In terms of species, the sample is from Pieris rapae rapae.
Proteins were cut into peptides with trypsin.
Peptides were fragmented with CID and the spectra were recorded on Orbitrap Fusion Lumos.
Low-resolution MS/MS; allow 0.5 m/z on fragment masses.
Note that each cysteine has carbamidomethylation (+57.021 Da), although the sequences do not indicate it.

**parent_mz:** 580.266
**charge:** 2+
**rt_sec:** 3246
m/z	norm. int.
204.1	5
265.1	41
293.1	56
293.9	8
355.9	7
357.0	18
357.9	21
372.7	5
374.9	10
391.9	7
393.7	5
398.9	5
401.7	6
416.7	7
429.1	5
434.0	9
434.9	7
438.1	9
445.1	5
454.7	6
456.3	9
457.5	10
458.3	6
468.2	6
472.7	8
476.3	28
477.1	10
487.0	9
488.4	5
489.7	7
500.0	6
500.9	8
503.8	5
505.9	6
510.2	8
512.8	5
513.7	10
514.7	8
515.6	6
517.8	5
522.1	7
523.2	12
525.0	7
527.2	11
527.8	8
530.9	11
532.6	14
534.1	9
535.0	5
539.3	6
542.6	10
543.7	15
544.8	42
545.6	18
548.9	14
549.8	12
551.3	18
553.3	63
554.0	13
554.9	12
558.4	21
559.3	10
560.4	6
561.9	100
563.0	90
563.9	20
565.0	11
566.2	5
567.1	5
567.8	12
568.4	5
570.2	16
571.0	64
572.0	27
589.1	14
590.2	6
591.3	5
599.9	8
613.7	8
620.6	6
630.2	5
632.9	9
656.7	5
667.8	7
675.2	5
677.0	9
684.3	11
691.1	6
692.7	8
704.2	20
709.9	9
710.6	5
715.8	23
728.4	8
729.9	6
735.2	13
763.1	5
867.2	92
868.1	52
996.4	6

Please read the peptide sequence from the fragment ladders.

A neutral mass of 1158.517 Da follows from the precursor at m/z 580.266 with charge 2+.

y series, C-terminal residue first, counted from water plus a proton (19.018):
y? 374.9: +355.9 = an open gap
y? 589.1: +214.2 = a gap, perhaps D + V, or L/I + T
y? 704.2: +115.1 = D
y? 867.2: +163.0 = Y
y? 996.4: +129.2 = E
From the last y ion to the intact peptide (MH+): 163.1 = Y

Take a proton (1.007) as the start and read the b series from the N-terminus:
b2 293.1: +292.1 = a gap, perhaps E + Y
b3 456.3: +163.2 = Y
b5 684.3: +228.0 = a gap, perhaps D + L/I, or E + V, or M + P, or N + N

From b 684.3, y 589.1 and the neutral mass: 112.9 = L/I
From b 684.3, y 374.9 and the neutral mass: 101.3 = T

Together the steps give YEYDLT{355.9}, with each open stretch written as its mass. L is written for L/I.

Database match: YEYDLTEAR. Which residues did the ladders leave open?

EAR weighs 356.181, for the gap of 355.9.
The whole peptide comes to 1158.519 Da, against 1158.517 measured.

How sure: 99%
Peak labels: 265.1 (a2); 293.1 (b2); 357.0 (y3-H2O); 374.9 (y3); 438.1 (b3-H2O); 456.3 (b3); 589.1 (y5); 590.2 (y5 M+1); 684.3 (b5); 704.2 (y6); 867.2 (y7); 868.1 (y7 M+1); 996.4 (y8)